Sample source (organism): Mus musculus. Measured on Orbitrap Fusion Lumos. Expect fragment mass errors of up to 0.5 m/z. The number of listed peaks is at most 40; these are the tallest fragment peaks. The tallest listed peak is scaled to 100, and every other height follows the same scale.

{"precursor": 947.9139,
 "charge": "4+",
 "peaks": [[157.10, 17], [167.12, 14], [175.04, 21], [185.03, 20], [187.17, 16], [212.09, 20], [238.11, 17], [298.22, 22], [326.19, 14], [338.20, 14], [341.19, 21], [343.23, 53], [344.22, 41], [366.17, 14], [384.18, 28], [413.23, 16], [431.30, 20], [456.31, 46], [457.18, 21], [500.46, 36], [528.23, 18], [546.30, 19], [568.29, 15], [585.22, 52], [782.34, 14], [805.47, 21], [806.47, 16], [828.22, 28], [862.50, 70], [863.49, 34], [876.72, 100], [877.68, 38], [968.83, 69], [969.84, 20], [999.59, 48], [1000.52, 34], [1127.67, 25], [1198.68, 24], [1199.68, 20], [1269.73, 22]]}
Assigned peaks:
y18(2+)	876.72
y8	862.50
y20(2+)	968.83
y3	343.23
y9	999.59
y4	456.31
y9(2+)	500.46
y8 13C	863.49
y9 13C	1000.52
y17(2+)	828.22
y10	1127.67
y11	1198.68
b3-H2O	298.22
y12	1269.73
y7	805.47
y1 or a2	175.04
b2-H2O	185.03
b4	431.30
y11 13C	1199.68
b5	546.30
b5-H2O	528.23
y1-H2O	157.10
b4-H2O	413.23
y5-NH3	568.29
y3-NH3	326.19
Match: DSLDDLFPNEDEQS[+79.9663]PAPSPGGGDVAAQHGGYEIPAR (85%) or DSLDDLFPNEDEQSPAPS[+79.9663]PGGGDVAAQHGGYEIPAR (10%)
The doubt is over which residue is modified.
Modifications: phosphorylation on S14
Error: -0.3 ppm
Explained intensity: 70%
Protein: Kinesin light chain 2 (Klc2, O88448)
Species: Mus musculus
Observed mass: 3787.626 Da
Order taken from the database: D1-D4, L6-A16, P17-S18, G20-V24, G30-E32, P34-R36